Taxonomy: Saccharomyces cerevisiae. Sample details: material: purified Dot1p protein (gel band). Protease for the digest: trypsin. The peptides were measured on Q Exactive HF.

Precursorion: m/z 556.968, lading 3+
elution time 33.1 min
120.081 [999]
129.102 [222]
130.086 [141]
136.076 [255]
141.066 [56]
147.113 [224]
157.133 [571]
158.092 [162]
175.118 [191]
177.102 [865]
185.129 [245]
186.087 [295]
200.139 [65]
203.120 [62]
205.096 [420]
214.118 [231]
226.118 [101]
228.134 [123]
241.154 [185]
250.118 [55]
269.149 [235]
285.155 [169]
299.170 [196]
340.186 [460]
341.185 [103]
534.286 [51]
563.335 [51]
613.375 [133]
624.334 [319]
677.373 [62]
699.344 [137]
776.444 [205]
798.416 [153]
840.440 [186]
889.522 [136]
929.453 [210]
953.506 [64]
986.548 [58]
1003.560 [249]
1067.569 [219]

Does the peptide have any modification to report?
Yes. Reportable: oxidation on M12.

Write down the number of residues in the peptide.
Residue count: 14.

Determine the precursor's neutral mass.
Using (m/z − 1.00728) × 3, the mass is 1667.882 Da.

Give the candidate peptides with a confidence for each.
#1 GFVNAINLYNKM(ox)IR | 99%

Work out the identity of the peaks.
120.081,imm F
136.076,imm Y
157.133,internal AI-CO
158.092,y1-NH3
175.118,y1
177.102,a2
185.129,internal AI
186.087,internal NA
200.139,internal IN-CO
205.096,b2
214.118,internal VN
228.134,internal IN
285.155,internal VNA
299.170,internal NAI
534.286,y8++
563.335,y4
613.375,y5-CH4SO
677.373,y5
699.344,b7-NH3
776.444,y6-CH4SO
840.440,y6
889.522,y7-CH4SO
953.506,y7
1003.560,y8-CH4SO
1067.569,y8

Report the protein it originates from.
Histone-lysine N-methyltransferase, H3 lysine-79 specific (DOT1, Q04089), residues 307 to 320.

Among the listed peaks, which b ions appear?
b2.

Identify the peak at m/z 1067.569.
The signal at m/z 1067.569 is annotated y8: the last 8 residues (NLYNKMIR), charge 1+.